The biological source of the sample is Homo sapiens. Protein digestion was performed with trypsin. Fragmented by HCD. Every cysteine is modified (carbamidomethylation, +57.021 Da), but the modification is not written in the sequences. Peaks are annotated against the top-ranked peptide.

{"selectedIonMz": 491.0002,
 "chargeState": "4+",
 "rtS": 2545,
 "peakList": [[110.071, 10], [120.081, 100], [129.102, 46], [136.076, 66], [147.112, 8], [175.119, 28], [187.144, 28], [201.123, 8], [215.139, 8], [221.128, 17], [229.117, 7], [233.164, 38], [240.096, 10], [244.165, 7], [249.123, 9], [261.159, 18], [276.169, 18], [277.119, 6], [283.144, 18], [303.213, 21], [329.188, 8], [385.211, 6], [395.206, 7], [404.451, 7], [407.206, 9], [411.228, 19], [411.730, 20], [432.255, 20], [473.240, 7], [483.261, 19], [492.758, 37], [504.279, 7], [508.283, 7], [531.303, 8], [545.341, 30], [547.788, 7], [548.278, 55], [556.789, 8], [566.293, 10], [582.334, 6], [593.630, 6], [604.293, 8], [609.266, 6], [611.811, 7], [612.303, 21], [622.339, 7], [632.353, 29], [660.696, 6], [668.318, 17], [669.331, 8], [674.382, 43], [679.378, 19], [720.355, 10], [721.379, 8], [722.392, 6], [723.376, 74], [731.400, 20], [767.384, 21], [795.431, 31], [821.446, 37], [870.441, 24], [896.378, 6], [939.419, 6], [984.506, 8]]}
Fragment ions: 175.119 y1 +R; 303.213 y2 +K; 432.255 y3 +E; 545.341 y4 +I; 674.382 y5 +E; 821.446 y6 +F; 411.228 y6^2; 984.506 y7 +Y; 492.758 y7^2; 556.789 y8^2 +Q; 276.169 b2 +FK; 504.279 b4 +VE; 720.355 b6 +SE; 547.788 y8-H2O^2; 548.278 y8-NH3^2; 611.811 y9-H2O^2; 612.303 y9-NH3^2; 201.123 int. VE-CO; 229.117 int. VE; 249.123 int. FE-CO; 277.119 int. FE; 120.081 immonium F; 136.076 immonium Y; 411.730 y6^2 iso1
Possible sequences:
- FKVESEQQYFEIEKR via the M+1 peak - 90%
Backbone bonds with an ion: 11 of 14
From protein: Nucleoprotein TPR (TPR, P12270)
Protein positions: 46-60
Protein's organism: Homo sapiens